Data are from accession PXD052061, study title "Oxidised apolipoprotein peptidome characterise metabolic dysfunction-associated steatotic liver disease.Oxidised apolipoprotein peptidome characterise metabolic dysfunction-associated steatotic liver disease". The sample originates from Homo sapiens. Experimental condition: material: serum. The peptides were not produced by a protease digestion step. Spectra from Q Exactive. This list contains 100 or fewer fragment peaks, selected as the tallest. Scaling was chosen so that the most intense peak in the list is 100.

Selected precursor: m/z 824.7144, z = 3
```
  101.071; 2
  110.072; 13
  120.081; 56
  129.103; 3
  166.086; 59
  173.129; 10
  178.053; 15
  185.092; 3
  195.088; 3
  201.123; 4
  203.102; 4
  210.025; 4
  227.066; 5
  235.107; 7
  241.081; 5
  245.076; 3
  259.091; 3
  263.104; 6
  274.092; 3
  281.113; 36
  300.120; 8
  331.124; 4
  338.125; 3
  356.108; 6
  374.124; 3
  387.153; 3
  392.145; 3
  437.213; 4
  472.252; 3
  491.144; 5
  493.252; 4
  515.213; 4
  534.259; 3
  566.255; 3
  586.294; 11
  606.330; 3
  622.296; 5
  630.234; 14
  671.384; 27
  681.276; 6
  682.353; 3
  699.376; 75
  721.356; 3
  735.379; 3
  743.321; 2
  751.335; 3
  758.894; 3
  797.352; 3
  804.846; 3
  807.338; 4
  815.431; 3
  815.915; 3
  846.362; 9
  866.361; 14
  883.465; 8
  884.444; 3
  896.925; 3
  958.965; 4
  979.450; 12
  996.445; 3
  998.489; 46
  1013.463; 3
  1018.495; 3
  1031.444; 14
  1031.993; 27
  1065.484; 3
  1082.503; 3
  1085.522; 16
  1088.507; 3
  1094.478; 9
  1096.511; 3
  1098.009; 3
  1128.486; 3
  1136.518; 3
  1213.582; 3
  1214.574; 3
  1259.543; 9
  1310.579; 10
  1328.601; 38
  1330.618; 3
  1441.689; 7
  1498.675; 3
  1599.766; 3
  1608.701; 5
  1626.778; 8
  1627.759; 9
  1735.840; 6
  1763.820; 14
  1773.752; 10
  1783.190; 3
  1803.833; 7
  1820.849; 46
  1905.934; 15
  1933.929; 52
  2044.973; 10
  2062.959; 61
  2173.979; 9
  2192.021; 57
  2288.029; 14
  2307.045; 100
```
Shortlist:
- SLDRNLPSDSQDLGQHGLEEDF 99%
Modified residues: none | Molecular formula: C103H158N30O41 | Calculated mass: 2471.1201 Da | Protein match: Serglycin (SRGN, P10124) | Protein positions: 135-156 | Observed mass: 2471.121 Da | Order not fixed by the main ion series: S1-L2, D3-R4, P7-S8, G14-Q15
Peak identities: 166.09 [y1], 281.11 [y2], 846.36 [y7], 1031.44 [y9], 1259.54 [y11], 1773.75 [y16], 1136.52 [y20++], 201.12 [b2], 472.25 [b4], 586.29 [b5], 699.38 [b6], 883.47 [b8], 998.49 [b9], 1085.52 [b10], 1213.58 [b11], 1328.60 [b12], 1441.69 [b13], 721.36 [b13++], 1626.78 [b15], 1763.82 [b16], 1820.85 [b17], 1933.93 [b18], 2062.96 [b19], 1031.99 [b19++], 2192.02 [b20], 1096.51 [b20++], 2307.05 [b21], 263.10 [y2-H2O], 392.15 [y3-H2O], 682.35 [b6-NH3], 534.26 [b10-H2O++], 1803.83 [b17-NH3], 958.97 [b18-NH3++], 2044.97 [b19-H2O], 173.13 [a2], 671.38 [a6], 1735.84 [a16], 1905.93 [a18], 185.09 [internal PS], 195.09 [internal HG], 227.07 [internal ED-H2O], 241.08 [internal EE-H2O], 245.08 [internal ED], 259.09 [internal EE], 300.12 [internal PSD], 331.12 [internal DSQ], 387.15 [internal PSDS], 437.21 [internal HGLE], 515.21 [internal PSDSQ], 630.23 [internal PSDSQD], 101.07 [immonium Q], 110.07 [immonium H], 120.08 [immonium F]